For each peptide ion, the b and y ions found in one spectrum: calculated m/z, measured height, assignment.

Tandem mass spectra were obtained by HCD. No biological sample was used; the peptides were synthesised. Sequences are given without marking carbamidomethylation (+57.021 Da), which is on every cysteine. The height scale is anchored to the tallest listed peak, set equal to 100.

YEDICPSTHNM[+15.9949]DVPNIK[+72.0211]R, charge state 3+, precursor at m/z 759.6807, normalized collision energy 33
175.119 19 y1
293.113 49 b2
350.211 6 y5 2+
375.235 11 y2
408.140 87 b3
457.259 1 y7 2+
488.319 4 y3
521.224 5 b4
602.362 6 y4
656.327 15 y10 2+
699.415 100 y5
706.851 9 y11 2+
750.367 7 y12 2+
798.483 40 y6
798.894 67 y13 2+
913.510 16 y7
1060.546 7 y8
1174.589 18 y9
1311.647 7 y10
1412.695 3 y11
1499.727 3 y12
1596.780 7 y13

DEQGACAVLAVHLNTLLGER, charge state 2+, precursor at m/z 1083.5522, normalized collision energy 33
175.119 27 y1
245.077 16 b2
361.183 16 y3
373.135 11 b3
430.157 20 b4
474.267 9 y4
501.194 16 b5
611.849 4 y11 2+
661.225 6 b6
688.399 13 y6
732.262 15 b7
802.442 32 y7
831.330 11 b8
833.459 6 y15 2+
915.526 34 y8
944.414 7 b9
1015.451 6 b10
1052.585 100 y9
1151.653 56 y10
1222.690 74 y11
1251.579 7 b12
1335.774 84 y12
1434.843 32 y13
1505.880 19 y14
1665.911 19 y15
1736.948 7 y16
1793.969 10 y17

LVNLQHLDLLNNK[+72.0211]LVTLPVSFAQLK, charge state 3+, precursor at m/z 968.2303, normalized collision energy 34
147.113 7 y1
213.160 8 b2
260.197 5 y2
327.203 23 b3
388.255 6 y3
440.287 3 b4
445.261 7 y8 2+
459.293 17 y4
606.361 8 y5
693.393 21 y6
694.388 11 b12 2+
705.404 12 b6
792.461 4 y7
794.446 36 b13 2+
818.488 6 b7
889.514 100 y8
933.515 21 b8
1002.598 19 y9
1046.599 22 b9
1103.646 40 y10
1105.649 8 b19 2+
1159.683 26 b10
1202.714 28 y11
1273.726 10 b11
1315.798 12 y12
1387.769 22 b12
1587.885 5 b13